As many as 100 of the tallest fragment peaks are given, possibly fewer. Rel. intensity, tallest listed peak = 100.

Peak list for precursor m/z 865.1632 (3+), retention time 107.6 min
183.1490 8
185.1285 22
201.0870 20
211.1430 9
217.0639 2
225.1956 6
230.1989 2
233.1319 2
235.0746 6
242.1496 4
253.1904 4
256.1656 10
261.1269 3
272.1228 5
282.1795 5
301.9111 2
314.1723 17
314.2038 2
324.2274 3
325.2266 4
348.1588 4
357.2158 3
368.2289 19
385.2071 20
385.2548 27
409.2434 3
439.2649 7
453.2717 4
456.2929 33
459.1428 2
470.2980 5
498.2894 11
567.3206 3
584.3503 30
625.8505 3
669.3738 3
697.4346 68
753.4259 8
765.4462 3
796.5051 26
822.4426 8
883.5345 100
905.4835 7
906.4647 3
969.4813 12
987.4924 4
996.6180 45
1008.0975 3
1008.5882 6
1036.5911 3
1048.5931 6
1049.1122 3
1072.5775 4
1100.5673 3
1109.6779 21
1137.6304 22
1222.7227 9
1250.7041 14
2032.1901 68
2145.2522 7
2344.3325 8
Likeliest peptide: ALAELPSREGLLSM[Oxidation]LLSVLQAPIR
Chance of being right: 99%
PTMs: oxidation on M14
Precursor error: +0.2 ppm
Matched intensity: 80%
Protein match: Large ribosomal subunit protein uL10 (rplJ, A0A0B6ANX8)
Protein positions: 125-148
Protein's organism: Priestia megaterium
Order taken from the database: A1-L2, P6-L11, M14-L15, P22-R24
Fragment assignments: y8 (883.5345) | y6 (697.4346) | y19-CH4SO (2032.1901) | y9 (996.6180) | y4 (456.2929) | y5 (584.3503) | y3 (385.2548) | y7 (796.5051) | b2 (185.1285) | b11 (1137.6304) | int AE (201.0870) | b4 (385.2071) | y3-NH3 (368.2289) | int LAE (314.1723) | b12 (1250.7041) | b5 (498.2894) | b3 (256.1656) | int LP (211.1430) | int LP-CO (183.1490) | y4-NH3 (439.2649) | int SM[Oxidation] (235.0746) | y19 2+ (1048.5931) | a5 (470.2980) | int API (282.1795) | int LQ (242.1496) | int LSM[Oxidation] (348.1588) | int M[Oxidation]L (261.1269) | b12 2+ (625.8505) | y5-NH3 (567.3206) | b13 2+ (669.3738) | int M[Oxidation]L-CO (233.1319) | int SM[Oxidation]-H2O (217.0639)

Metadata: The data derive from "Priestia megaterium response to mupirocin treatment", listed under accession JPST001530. Sample species: Priestia megaterium NBRC 15308 = ATCC 14581. The sample: strain: NBRC 15308 (ATCC 14581). enzyme=trypsin. MS/MS acquired on Q Exactive.